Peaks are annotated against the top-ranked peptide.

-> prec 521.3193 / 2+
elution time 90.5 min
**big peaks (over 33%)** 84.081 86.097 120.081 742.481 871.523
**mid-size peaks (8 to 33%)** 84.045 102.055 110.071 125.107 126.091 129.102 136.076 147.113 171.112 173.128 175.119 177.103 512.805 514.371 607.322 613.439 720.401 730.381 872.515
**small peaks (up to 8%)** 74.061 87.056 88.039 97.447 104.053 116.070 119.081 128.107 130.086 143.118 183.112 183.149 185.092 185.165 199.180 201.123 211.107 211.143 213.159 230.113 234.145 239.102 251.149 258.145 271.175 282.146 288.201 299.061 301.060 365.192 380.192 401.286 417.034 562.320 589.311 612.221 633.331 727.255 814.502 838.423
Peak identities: 175.119 = y1; 288.201 = y2; 401.286 = y3; 514.371 = y4; 613.439 = y5; 742.481 = y6; 871.523 = y7; 171.112 = b1; 271.175 = y2-NH3; 282.146 = b2-H2O; 143.118 = a1; 512.805 = precursor-NH3 2+; 84.045 = immonium E-H2O; 84.081 = immonium K-NH3; 86.097 = immonium L/I; 102.055 = immonium E
Suggested sequence: (ac)-KEEVLILR
Conf.: highly likely, 90%
Modifications: acetylation on the N-terminus
Formula: C47H84N12O14
Theoretical neutral mass: 1040.6230 Da
Precursor mass error: +1.0 ppm
Measured neutral mass: 1040.624 Da
Order not fixed by the main ion series: none

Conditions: This sample is of Mus musculus origin. Protein cleavage by trypsin. Fragment spectra were generated by HCD and measured on Q Exactive Plus.